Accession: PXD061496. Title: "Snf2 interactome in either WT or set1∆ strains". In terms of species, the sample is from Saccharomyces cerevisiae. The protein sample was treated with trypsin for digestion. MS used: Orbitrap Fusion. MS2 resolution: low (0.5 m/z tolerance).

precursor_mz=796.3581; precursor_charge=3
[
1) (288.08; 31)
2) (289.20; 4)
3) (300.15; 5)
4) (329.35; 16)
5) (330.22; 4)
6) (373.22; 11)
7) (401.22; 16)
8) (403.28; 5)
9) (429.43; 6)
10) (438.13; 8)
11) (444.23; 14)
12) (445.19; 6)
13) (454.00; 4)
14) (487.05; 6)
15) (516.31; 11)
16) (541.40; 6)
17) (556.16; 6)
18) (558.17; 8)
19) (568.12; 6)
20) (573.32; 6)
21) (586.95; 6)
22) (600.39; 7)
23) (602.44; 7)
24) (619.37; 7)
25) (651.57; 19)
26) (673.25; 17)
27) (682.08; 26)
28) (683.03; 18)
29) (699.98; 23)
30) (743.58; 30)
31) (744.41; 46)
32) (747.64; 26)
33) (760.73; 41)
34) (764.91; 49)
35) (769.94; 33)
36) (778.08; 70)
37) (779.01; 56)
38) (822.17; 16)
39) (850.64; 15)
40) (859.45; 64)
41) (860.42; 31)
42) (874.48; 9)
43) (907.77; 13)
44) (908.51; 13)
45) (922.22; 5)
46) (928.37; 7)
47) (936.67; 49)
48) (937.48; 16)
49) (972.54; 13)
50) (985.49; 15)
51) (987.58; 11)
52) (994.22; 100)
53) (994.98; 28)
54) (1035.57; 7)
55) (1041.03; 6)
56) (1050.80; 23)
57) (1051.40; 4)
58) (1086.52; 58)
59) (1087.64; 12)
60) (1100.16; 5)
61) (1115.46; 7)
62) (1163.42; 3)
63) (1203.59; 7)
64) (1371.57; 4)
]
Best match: SEAIDGN(+0.98)GEIKGENIDADNDGPR
Match probability: 0.90
Modified residues: deamidation on N7
Formula: C95H151N29O43
Precursor error: +0.2 ppm
Intensity explained: 56%
Backbone bonds with an ion: 17 of 22
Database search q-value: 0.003
From protein: Transcription regulatory protein SNF2 (SNF2, P22082)
Location: 1395-1417
Taxon: Saccharomyces cerevisiae
Neutral mass: 2386.052 Da
Peaks accounted for: 994.22 = y19++, 859.45 = y8, 1086.52 = y10, 936.67 = y18++, 764.91 = b15++, 744.41 = y7, 860.42 = y8 13C, 288.08 = b3, 1050.80 = y20++, 651.57 = b13++, 673.25 = y6, 329.35 = y3, 822.17 = y15++, 401.22 = b4, 850.64 = y16++, 444.23 = y4, 972.54 = y9 or b19++, 907.77 = y17++, 1087.64 = y10 13C, 516.31 = b5, 987.58 = b10, 874.48 = b9, 558.17 = y5 or b11++, 1115.46 = b11, 573.32 = b6, 586.95 = b12++, 541.40 = y5-NH3, 487.05 = y9++